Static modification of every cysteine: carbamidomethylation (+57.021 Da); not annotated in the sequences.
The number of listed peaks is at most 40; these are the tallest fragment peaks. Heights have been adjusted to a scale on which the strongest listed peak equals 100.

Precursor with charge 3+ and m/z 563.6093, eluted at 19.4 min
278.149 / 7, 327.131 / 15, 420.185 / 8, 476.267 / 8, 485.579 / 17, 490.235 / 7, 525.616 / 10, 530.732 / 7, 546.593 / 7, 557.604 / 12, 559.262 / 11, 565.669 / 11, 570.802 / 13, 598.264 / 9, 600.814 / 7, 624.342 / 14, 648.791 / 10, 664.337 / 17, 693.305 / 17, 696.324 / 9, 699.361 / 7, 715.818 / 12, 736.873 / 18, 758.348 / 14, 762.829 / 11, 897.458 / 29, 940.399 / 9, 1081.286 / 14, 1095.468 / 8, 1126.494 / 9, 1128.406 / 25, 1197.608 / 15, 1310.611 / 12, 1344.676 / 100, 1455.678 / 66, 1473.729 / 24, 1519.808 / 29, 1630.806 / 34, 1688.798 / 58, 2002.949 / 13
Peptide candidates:
#1 DTQFGKDHHFDTIK [0.90]
Cleavages seen: 6 of 13
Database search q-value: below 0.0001
From protein: GH3 auxin-responsive promoter (Fjoh_1025, A5FL67)
Stretches of unproven order: D1-T2, K6-D7, H8-F10, D11-K14
Peak assignments:
m/z 476.267: y4
m/z 897.458: y7
m/z 570.802: y9^2
m/z 1197.608: y10
m/z 1344.676: y11
m/z 736.873: y12^2
m/z 664.337: y11-NH3^2
m/z 1455.678: y12-NH3
m/z 327.131: b3-H2O
m/z 598.264: b10-H2O^2
m/z 557.604: p-H2O^3

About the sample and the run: Species: Flavobacterium johnsoniae. Membranes pelleted by ultracentrifugation, inner membrane solubilized with N-lauroylsarcosine; FASP trypsin digestion; nanoElute2 60 min gradient, C18 25 cm column; timsTOF Pro PASEF; PEAKS label-free quantification. Protease used: trypsin. What were the spectra measured on? timsTOF Pro.